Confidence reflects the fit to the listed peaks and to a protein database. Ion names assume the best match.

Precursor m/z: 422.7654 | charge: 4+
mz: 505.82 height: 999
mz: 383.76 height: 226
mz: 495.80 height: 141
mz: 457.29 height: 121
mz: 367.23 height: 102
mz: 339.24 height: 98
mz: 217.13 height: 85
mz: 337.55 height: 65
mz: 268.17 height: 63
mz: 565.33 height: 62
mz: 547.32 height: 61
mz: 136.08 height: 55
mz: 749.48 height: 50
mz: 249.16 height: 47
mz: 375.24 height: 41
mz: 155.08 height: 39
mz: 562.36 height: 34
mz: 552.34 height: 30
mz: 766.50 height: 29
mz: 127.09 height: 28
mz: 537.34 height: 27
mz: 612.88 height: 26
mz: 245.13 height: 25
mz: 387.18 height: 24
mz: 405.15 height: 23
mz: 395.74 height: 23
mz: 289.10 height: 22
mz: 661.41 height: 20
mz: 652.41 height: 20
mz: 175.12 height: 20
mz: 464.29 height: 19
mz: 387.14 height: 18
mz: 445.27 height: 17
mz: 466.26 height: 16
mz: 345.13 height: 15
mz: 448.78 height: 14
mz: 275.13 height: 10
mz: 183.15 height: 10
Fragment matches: 175.12: y1 | 766.50: y6 | 383.76: y6^2 | 457.29: y7^2 | 505.82: y8^2 | 337.55: y8^3 | 562.36: y9^2 | 375.24: y9^3 | 612.88: y10^2 | 661.41: y11^2 | 155.08: b2 | 268.17: b3 | 367.23: b4 | 464.29: b5 | 565.33: b6 | 749.48: y6-NH3 | 448.78: y7-NH3^2 | 652.41: y11-H2O^2 | 547.32: b6-H2O | 127.09: a2 | 339.24: a4 | 537.34: a6 | 217.13: int PF-CO | 245.13: int PF
Putative peptide: GPLVPTLPFPLRKPR (99%)
Modifications: none
Molecular formula: C81H134N22O17
Theoretical neutral mass: 1687.0297 Da
Bonds covered: 9 of 14
Protein match: Chromobox protein homolog 7 (CBX7, O95931)
Taxon: Homo sapiens
Measured neutral mass: 1687.032 Da

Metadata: The sample was prepared from Homo sapiens. Cleavage enzyme: trypsin. Fragment ions were generated by HCD.